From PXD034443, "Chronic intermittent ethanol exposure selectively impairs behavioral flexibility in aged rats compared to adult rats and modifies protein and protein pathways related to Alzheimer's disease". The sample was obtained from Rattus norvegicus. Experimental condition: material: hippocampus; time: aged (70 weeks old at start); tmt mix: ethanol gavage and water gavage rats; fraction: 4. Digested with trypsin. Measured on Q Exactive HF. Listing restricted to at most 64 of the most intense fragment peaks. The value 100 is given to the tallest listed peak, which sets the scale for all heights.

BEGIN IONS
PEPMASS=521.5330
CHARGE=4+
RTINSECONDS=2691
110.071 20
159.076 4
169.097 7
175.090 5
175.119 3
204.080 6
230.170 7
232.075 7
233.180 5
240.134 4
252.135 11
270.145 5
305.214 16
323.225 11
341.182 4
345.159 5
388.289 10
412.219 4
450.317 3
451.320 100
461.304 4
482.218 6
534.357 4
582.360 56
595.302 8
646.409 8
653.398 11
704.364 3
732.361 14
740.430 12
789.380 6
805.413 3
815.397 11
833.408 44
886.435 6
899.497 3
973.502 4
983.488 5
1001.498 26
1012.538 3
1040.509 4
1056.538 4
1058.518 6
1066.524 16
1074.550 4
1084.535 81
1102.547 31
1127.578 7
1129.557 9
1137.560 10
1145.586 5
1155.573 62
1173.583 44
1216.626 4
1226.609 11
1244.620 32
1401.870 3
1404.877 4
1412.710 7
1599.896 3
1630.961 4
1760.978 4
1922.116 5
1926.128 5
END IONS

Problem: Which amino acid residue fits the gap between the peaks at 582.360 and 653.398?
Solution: The separation is 71.038, consistent with alanine (A) at residue mass 71.037.

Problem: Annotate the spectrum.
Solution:
451.320: y1 +K(tmtpro)
582.360: y2 +M
653.398: y3 +A
740.430: y4 +S
232.075: b2 +C(cam)A
345.159: b3 +I
482.218: b4 +H
595.302: b5 +L
732.361: b6 +H
833.408: b7 +T
1001.498: b9 +PA
1102.547: b10 +T
1173.583: b11 +A
1244.620: b12 +A
815.397: b7-H2O
983.488: b9-H2O
1084.535: b10-H2O
1155.573: b11-H2O
1226.609: b12-H2O
1412.710: b14-H2O
204.080: a2
704.364: a6
805.413: a7
973.502: a9
1074.550: a10
1145.586: a11
1216.626: a12
159.076: int SA
169.097: int PA
252.135: int TPA-H2O
270.145: int TPA
341.182: int PATA
412.219: int PATAA
110.071: imm(H)
305.214: tag ion

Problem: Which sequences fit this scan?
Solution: C(cam)AIHLHTPATAAVSAMK(tmtpro)
Certainty: secure

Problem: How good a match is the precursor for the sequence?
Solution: m/z calculated: 521.5332. Resulting error: -0.5 ppm.

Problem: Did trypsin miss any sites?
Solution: The peptide contains none.

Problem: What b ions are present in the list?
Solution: b2, b3, b4, b5, b6, b7, b9, b10, b11 and b12.